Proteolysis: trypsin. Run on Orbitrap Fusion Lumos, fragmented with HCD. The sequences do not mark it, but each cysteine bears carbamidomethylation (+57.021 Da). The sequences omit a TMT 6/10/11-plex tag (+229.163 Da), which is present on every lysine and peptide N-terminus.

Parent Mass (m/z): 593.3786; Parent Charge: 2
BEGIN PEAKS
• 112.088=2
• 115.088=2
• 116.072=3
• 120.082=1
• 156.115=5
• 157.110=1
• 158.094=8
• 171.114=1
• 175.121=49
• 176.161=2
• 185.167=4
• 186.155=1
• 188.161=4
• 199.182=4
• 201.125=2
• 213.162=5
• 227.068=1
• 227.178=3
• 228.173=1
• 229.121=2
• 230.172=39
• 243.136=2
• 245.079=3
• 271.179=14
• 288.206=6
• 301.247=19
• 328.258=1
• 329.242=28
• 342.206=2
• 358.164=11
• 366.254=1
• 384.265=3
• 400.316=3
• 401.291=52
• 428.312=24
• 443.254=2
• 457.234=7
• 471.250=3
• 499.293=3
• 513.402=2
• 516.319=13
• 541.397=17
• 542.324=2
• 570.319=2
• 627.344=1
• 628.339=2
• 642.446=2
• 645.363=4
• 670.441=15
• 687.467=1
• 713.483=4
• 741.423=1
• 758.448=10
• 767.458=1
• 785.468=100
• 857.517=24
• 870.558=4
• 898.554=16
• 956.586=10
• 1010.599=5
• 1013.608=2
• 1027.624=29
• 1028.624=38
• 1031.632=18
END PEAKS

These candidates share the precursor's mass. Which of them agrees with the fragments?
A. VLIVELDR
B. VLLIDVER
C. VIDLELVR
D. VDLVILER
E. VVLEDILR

E
Ion matches (b and y): 3 for A, 3 for B, 5 for C, 3 for D and 13 for E.

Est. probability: 99%
Peak identities:
mz,ion
112.09,imm(R-NH3)
157.11,y1-H2O
158.09,y1-NH3
175.12,y1
185.17,internal VL-CO
199.18,internal IL-CO
201.13,internal DI-CO
213.16,internal VL
227.07,internal ED-H2O
227.18,internal IL
229.12,internal DI
230.17,tag ion
243.14,internal LE
245.08,internal ED
271.18,y2-NH3
288.21,y2
301.25,a1
329.24,b1
342.21,internal VLE
358.16,internal LED
384.27,y3-NH3
400.32,a2
401.29,y3
428.31,b2
457.23,internal VLED
471.25,internal LEDI
499.29,y4-NH3
513.40,a3
516.32,y4
541.40,b3
628.34,y5-NH3
642.45,a4
645.36,y5
670.44,b4
741.42,y6-NH3
758.45,y6
767.46,b5-H2O
785.47,b5
857.52,y7
870.56,a6
898.55,b6